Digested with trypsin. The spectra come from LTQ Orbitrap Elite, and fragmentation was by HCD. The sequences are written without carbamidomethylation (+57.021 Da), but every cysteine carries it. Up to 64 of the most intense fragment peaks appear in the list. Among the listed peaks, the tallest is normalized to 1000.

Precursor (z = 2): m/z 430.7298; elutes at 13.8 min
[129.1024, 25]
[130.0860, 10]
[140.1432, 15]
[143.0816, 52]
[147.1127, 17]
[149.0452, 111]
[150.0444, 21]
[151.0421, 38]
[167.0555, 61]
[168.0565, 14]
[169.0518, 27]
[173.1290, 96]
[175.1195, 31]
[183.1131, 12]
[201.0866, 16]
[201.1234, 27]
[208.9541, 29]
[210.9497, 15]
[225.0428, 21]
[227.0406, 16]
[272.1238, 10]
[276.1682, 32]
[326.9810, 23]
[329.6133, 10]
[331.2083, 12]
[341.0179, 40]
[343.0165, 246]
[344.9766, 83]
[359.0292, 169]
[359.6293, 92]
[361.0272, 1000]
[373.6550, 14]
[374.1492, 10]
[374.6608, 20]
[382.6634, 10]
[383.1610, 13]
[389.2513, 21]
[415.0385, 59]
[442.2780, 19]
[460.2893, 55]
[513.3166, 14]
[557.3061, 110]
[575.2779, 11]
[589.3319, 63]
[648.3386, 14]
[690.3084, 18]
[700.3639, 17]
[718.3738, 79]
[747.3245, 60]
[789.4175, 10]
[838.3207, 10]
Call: AAEQ[+0.9840]AITR - 90%
Calculated mass: 859.4399 Da | Precursor mass error: +5.9 ppm | Matched intensity: 13% | Cleavages seen: 7 of 7 | Order taken from the database: none
Ions assigned: 175.1195 -> y(1), 276.1682 -> y(2), 389.2513 -> y(3), 460.2893 -> y(4), 589.3319 -> y(5), 718.3738 -> y(6), 789.4175 -> y(7), 143.0816 -> b(2), 272.1238 -> b(3), 442.2780 -> y(4)-H2O, 700.3639 -> y(6)-H2O, 383.1610 -> b(4)-H2O